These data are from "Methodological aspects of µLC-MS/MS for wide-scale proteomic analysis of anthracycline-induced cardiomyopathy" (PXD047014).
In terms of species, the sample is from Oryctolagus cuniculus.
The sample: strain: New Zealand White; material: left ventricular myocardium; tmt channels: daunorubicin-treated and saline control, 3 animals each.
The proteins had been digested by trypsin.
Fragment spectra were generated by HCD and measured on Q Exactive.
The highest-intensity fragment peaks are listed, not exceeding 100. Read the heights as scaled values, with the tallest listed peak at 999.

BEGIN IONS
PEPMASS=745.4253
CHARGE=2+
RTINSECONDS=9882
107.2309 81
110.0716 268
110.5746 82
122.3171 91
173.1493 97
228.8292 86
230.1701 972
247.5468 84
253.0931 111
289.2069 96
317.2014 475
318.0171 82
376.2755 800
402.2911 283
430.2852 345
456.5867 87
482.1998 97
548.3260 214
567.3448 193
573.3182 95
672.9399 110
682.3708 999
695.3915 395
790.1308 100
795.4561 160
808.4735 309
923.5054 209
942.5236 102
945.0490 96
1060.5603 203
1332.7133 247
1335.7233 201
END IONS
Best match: [TMT6plex]-SLHDIFGDK[TMT6plex] (confidence 99%)
Modified residues: a TMT 6/10/11-plex tag on the N-terminus and a TMT 6/10/11-plex tag on K9 | Calculated monoisotopic mass: 1488.8342 Da | Cleavages seen: 7 of 8 | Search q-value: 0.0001 | Protein: Albumin (ALB, P49065) | Protein positions: 89-97 | Organism: Oryctolagus cuniculus | Measured neutral mass: 1488.836 Da | Order not shown by the fragments: G7-D8
Fragment matches: {"110.0716": "imm H", "230.1701": "cleaved tag", "253.0931": "internal HD", "289.2069": "a1", "317.2014": "b1", "376.2755": "y1", "402.2911": "a2", "430.2852": "b2", "548.3260": "y3", "567.3448": "b3", "682.3708": "b4", "695.3915": "y4", "795.4561": "b5", "808.4735": "y5", "923.5054": "y6", "942.5236": "b6", "1060.5603": "y7"}